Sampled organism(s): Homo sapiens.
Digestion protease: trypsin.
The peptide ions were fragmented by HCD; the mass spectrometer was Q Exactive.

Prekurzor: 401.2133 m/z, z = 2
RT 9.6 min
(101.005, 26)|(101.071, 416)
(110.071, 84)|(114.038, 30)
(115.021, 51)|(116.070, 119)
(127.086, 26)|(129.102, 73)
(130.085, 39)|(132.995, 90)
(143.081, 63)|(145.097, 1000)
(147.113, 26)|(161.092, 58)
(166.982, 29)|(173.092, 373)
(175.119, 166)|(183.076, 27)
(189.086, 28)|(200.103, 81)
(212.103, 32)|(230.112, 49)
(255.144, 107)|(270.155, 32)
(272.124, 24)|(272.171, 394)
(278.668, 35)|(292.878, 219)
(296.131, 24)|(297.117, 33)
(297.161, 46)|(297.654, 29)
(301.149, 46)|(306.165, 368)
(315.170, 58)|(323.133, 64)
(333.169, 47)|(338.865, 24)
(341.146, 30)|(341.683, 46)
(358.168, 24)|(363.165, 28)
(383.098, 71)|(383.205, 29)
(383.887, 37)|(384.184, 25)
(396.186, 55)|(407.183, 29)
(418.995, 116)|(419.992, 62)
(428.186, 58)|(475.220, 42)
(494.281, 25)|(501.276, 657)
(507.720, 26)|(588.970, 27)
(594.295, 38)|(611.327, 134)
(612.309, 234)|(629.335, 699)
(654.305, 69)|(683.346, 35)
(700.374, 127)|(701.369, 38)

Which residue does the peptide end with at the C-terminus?
R = arginine.

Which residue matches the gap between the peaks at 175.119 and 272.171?
Spacing 97.052 -> proline (P), residue mass 97.053.

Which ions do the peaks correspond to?
145.097 → a2
629.335 → y5
501.276 → y4
101.071 → imm. Q
272.171 → y2
173.092 → b2
306.165 → y5-H2O++
612.309 → y5-NH3
175.119 → y1
611.327 → y5-H2O
700.374 → y6
255.144 → y2-NH3
200.103 → int AQ
315.170 → y5++
230.112 → int QT
341.683 → y6-H2O++
301.149 → b3
683.346 → y6-NH3
212.103 → int QT-H2O
383.205 → y3-NH3
384.184 → b4-H2O
358.168 → int QTQ

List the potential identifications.
TAQTQPR (secure, 98%)

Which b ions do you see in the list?
b2 and b3.

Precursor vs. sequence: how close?
The theoretical value, m/z 401.2143, yields a relative error of -2.5 ppm.